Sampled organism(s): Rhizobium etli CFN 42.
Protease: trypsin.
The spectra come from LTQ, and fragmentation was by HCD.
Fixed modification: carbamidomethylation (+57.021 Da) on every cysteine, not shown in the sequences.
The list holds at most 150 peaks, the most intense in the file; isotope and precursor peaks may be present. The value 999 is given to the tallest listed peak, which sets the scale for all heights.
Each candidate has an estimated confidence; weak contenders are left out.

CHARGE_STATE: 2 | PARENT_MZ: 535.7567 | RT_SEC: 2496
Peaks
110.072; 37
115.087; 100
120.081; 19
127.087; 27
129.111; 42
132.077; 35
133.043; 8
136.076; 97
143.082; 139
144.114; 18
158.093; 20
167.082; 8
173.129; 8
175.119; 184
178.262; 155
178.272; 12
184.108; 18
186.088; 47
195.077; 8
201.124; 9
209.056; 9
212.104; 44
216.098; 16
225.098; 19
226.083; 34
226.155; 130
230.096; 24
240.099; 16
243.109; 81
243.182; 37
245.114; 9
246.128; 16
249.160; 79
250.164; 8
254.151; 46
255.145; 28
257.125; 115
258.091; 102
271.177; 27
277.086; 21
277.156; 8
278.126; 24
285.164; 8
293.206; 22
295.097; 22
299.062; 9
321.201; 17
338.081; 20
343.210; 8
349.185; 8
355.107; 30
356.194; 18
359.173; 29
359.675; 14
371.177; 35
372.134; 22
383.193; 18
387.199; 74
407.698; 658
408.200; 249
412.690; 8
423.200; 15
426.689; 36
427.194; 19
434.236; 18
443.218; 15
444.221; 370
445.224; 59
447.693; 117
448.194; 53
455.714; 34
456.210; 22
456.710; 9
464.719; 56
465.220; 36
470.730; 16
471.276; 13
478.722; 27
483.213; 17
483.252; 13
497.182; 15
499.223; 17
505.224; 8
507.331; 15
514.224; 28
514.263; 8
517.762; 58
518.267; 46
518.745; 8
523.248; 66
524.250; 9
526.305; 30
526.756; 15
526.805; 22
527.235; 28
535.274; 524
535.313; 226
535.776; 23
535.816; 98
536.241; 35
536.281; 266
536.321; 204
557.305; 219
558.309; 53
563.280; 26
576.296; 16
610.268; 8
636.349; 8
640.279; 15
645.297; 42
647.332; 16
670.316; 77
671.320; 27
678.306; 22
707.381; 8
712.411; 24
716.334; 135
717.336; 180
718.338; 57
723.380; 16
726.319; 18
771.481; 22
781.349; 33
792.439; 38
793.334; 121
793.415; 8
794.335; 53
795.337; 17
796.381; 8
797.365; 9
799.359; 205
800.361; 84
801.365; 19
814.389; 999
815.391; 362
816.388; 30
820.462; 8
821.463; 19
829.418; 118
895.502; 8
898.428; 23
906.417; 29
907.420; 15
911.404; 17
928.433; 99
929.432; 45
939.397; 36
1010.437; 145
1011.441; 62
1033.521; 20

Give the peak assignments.
175.119 y1 +R, 387.199 y3 +PD, 444.221 y4 +G, 557.305 y5 +I, 717.336 y6 +C, 359.173 y6++, 814.389 y7 +P, 407.698 y7++, 928.433 y8 +N, 464.719 y8++, 143.082 b2 +AA, 257.125 b3 +N, 158.093 y1-NH3, 796.381 y7-H2O, 797.365 y7-NH3, 911.404 y8-NH3, 455.714 y8-H2O++, 240.099 b3-NH3, 497.182 b5-NH3, 610.268 b6-NH3, 115.087 a2, 526.756 parent-H2O++, 184.108 internal NP-CO, 186.088 internal AN, 212.104 internal NP, 230.096 internal PC-CO, 258.091 internal PC, 371.177 internal PCI, 372.134 internal NPC, 383.193 internal IGPD, 640.279 internal PCIGPD, 133.043 imm(C(cam)), 359.675 y6++ isotope, 408.200 y7++ isotope, 445.224 y4 isotope, 465.220 y8++ isotope, 558.309 y5 isotope, 718.338 y6 isotope, 815.391 y7 isotope, 816.388 y7 2nd isotope, 929.432 y8 isotope

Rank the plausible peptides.
AANPCIGPDR [near certain]
Apparently also in the isolation window: NQIAMAHMR (2+, m/z 536.26): 243.109 b2, 356.194 b3, 443.218 y3, 645.297 y5, 716.334 y6, 829.418 y7